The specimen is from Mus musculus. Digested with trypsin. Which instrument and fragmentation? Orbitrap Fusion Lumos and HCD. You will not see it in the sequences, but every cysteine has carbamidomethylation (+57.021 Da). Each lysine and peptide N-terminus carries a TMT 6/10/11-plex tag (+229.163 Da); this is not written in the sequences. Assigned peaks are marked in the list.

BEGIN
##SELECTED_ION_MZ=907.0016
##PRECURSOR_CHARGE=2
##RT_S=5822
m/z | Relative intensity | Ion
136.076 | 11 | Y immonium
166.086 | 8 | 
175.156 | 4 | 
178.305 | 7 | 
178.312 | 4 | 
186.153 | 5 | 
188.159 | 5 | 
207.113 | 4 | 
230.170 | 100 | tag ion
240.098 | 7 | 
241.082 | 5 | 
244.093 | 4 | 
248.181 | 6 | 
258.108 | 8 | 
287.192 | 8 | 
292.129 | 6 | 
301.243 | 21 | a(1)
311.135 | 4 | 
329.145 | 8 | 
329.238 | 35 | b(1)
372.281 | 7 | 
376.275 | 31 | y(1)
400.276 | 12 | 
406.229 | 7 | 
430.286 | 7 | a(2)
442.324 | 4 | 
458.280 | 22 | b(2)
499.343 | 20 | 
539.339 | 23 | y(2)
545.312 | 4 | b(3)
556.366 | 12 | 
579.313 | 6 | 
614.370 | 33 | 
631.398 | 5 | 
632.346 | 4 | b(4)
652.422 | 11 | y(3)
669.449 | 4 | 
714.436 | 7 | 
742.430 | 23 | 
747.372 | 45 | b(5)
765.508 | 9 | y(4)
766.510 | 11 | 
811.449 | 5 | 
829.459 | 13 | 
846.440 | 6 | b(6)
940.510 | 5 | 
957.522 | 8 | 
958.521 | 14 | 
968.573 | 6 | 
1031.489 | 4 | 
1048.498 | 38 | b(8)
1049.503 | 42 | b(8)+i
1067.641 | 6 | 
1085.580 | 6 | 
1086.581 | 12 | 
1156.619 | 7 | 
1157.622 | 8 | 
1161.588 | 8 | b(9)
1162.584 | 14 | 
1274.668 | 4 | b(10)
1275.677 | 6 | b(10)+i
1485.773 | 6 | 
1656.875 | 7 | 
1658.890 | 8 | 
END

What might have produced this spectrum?
1) VESSDVSDLLYK: firm